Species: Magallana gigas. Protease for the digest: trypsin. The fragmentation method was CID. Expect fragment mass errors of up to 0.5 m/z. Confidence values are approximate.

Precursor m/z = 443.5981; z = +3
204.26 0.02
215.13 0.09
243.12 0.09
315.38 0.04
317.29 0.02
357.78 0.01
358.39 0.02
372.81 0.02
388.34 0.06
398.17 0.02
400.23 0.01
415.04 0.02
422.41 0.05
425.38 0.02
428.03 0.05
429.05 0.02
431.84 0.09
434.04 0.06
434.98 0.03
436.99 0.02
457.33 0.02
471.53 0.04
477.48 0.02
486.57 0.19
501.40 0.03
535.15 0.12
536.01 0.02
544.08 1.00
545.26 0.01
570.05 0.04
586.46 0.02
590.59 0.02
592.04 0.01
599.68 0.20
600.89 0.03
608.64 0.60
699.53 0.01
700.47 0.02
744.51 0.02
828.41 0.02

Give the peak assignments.
215.13 → a2
243.12 → b2
315.38 → y6++
358.39 → b3
388.34 → y4
471.53 → b8++
477.48 → y9-H2O++
486.57 → y9++
501.40 → y5
535.15 → y10-H2O++
544.08 → y10++
599.68 → y11-H2O++
608.64 → y11++
744.51 → y7
828.41 → b7

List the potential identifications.
- IEDVKDKIAIGK | near certain, 99%

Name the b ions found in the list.
b2, b3, b7 and b8.

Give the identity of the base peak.
The ion observed at m/z 544.08 is y10++. It represents the last 10 residues (DVKDKIAIGK), charge 2+.